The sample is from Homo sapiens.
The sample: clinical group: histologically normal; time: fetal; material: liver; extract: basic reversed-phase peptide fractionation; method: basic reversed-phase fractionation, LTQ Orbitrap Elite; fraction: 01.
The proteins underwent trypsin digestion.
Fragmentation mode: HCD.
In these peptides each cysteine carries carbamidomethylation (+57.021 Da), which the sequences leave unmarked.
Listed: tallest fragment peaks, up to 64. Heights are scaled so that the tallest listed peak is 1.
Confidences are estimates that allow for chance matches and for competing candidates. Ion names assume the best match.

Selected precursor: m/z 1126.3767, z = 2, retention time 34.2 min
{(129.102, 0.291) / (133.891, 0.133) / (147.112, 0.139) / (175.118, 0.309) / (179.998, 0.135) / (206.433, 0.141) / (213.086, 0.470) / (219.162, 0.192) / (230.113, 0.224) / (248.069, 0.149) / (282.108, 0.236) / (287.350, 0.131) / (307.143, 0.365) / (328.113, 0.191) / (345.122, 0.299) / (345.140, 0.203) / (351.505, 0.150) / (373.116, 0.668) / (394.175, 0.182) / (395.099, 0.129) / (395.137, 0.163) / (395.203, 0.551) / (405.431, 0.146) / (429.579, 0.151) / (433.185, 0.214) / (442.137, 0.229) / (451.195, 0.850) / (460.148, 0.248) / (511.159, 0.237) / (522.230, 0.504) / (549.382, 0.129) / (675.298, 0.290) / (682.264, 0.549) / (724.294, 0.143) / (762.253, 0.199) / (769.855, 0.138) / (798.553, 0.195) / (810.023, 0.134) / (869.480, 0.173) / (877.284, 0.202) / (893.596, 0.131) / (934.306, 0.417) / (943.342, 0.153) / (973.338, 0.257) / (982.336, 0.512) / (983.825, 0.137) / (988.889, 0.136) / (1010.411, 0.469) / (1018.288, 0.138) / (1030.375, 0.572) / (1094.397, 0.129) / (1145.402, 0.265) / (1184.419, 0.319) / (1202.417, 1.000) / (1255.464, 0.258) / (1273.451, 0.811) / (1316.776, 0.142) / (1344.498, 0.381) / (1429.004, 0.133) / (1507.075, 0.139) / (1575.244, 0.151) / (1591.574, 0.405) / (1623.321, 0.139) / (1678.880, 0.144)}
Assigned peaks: y1-H2O at 129.10, y1 at 147.11, internal DP at 213.09, internal CS at 248.07, y2 at 307.14, y3 at 394.18, y4-H2O at 433.19, y4 at 451.20, y5 at 522.23, y6 at 682.26, y8 at 943.34, y18-NH3++ at 973.34, y9 at 1030.38, y10 at 1145.40, y11-H2O at 1184.42, y11 at 1202.42, y12 at 1273.45, y13 at 1344.50
Suggested sequence: (+43.01)-MDPNCSCAAGDSCTCAGSCK
Estimated probability: 99%
Chemical formula: C80H130N28O36S6; Explained intensity: 43%; Source protein: Metallothionein-2 (MT2A, P02795); Position in protein: 1-20